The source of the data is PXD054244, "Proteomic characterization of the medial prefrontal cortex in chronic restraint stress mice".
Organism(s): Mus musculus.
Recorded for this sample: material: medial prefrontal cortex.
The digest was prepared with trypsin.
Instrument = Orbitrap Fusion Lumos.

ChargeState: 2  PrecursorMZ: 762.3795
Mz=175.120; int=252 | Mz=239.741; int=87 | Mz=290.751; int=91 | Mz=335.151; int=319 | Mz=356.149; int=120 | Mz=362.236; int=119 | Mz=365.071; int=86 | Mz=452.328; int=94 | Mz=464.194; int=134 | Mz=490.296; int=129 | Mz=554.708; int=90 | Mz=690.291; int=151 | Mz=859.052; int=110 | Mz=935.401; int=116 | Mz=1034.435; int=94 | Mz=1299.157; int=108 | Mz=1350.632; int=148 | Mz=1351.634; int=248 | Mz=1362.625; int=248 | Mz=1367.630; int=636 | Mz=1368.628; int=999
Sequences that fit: {"[TMTpro]-GQVSSAPEEC[Carbamidomethyl]R": "high"}
PTMs: a TMTpro tag on the N-terminus and carbamidomethylation on C10 | Molecular formula: C55[13C]7H103N17[15N]2O23S | Calculated monoisotopic mass: 1522.7370 Da | Precursor mass error: +4.9 ppm | Matched intensity: 31% | Observed mass: 1522.744 Da | Order not shown by the fragments: S4-A6, P7-E8
Peak identities:
175.120: y1
335.151: y2
356.149: internal PEE
362.236: b1
464.194: y3
490.296: b2
690.291: y5
935.401: y8